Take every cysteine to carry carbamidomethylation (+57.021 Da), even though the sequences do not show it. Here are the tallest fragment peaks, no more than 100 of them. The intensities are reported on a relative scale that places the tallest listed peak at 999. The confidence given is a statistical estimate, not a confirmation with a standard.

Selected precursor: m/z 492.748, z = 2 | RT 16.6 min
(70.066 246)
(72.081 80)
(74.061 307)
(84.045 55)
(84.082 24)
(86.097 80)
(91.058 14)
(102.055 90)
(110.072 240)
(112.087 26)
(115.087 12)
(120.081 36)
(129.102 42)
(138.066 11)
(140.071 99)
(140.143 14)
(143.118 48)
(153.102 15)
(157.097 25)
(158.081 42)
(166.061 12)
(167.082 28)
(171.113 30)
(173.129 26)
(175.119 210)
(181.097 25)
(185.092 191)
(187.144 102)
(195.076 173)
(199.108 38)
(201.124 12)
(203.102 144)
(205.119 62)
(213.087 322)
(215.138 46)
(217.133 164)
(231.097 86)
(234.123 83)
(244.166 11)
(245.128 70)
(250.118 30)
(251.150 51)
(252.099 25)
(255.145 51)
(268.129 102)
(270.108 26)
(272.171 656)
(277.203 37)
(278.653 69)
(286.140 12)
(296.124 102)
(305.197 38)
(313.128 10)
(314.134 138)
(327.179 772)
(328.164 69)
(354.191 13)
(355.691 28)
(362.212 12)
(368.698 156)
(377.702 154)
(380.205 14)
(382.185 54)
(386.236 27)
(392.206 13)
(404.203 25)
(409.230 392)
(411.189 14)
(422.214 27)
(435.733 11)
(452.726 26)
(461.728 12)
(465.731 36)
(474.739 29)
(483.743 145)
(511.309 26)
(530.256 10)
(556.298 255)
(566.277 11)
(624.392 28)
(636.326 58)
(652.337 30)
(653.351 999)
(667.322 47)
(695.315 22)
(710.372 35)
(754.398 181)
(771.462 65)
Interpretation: ETTPFHPR
Probability: 99%
Mods: none; Formula: C44H65N13O13; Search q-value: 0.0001; Source protein: GDP-mannose 4,6-dehydratase (gmd, Q0RP29); Position in protein: 176-183; Measured neutral mass: 983.481 Da; Residues the ladder does not order: E1-T2
What each peak is: 175.12 y1, 272.17 y2, 409.23 y3, 556.30 y4, 278.65 y4(2+), 653.35 y5, 327.18 y5(2+), 754.40 y6, 377.70 y6(2+), 231.10 b2, 255.15 y2-NH3, 392.21 y3-NH3, 636.33 y5-NH3, 368.70 y6-H2O(2+), 213.09 b2-H2O, 314.13 b3-H2O, 411.19 b4-H2O, 695.32 b6-H2O, 102.06 a1, 203.10 a2, 483.74 parent-H2O(2+), 171.11 int TP-CO, 181.10 int TP-H2O, 199.11 int TP, 217.13 int PF-CO, 245.13 int PF, 382.19 int PFH, 70.07 P immonium, 74.06 T immonium, 84.05 E-H2O immonium, 110.07 H immonium, 112.09 R-NH3 immonium, 120.08 F immonium

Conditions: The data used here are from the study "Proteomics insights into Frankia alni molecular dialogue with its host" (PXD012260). The sample under study is from Frankia alni ACN14a. Recorded for this sample: strain: ACN14a. Peptides were generated by digestion with trypsin. Source instrument: Q Exactive.